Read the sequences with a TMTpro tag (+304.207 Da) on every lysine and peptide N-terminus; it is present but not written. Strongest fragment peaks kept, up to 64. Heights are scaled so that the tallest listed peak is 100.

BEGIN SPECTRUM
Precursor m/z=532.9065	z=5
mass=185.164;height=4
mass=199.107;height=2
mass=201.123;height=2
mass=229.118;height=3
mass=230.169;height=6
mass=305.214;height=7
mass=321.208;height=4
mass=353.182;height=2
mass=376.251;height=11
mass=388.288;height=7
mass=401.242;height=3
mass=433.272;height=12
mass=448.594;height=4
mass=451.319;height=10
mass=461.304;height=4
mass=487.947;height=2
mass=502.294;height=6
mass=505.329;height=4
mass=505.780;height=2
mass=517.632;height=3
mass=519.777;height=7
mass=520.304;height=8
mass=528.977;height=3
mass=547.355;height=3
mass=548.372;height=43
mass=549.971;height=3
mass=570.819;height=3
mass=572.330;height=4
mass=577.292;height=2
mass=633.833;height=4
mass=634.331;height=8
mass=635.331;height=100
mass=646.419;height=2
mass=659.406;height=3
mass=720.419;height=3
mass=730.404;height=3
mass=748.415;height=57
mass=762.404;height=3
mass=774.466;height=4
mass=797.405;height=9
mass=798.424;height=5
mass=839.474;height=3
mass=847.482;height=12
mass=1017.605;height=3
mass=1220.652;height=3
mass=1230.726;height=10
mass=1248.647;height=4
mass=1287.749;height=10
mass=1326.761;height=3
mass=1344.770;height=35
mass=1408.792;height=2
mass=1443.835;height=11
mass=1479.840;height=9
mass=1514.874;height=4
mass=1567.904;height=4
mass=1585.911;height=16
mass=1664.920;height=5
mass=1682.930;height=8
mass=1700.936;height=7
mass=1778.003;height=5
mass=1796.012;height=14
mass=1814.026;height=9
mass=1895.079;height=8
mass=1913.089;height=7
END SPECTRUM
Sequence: AGSDLVLDAAVGGKPEPK with an aluminium ion in place of three protons (+23.958 Da); the site is not settled (confidence 90%)
Protein match: Titin (Ttn, A2ASS6) | Species: Mus musculus | Measured neutral mass: 2659.496 Da
Explained peaks: {"b4": 635.331, "b5": 748.415, "y2": 548.372, "y7": 1344.770, "y10": 1585.911, "y12-H2O": 1796.012, "b6": 847.482, "b2": 433.272, "y8": 1443.835, "b1": 376.251, "y6": 1287.749, "y1": 451.319, "y5": 1230.726, "y12": 1814.026, "y11-H2O": 1682.930, "b3": 520.304, "y13-H2O": 1895.079, "y11": 1700.936, "tag ion": 305.214, "y13": 1913.089, "b3-H2O": 502.294, "y4": 798.424, "y10-H2O": 1567.904, "y9": 1514.874, "int(GGK)": 547.355, "a5": 720.419, "b5-H2O": 730.404, "int(DL)": 229.118, "y7-H2O": 1326.761, "int(VGGK)": 646.419, "int(DL-CO)": 201.123}

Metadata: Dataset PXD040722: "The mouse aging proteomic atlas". The sample is from Mus musculus. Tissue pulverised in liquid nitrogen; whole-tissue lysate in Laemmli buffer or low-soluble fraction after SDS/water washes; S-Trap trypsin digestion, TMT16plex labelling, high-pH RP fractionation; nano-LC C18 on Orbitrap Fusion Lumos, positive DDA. Recorded for this sample: strain: C57BL/6J; genotype: wild type; mixed in run: ages 6, 15, 24 and 30 months. Protease used: trypsin. Tandem mass spectra were obtained on Orbitrap Fusion Lumos.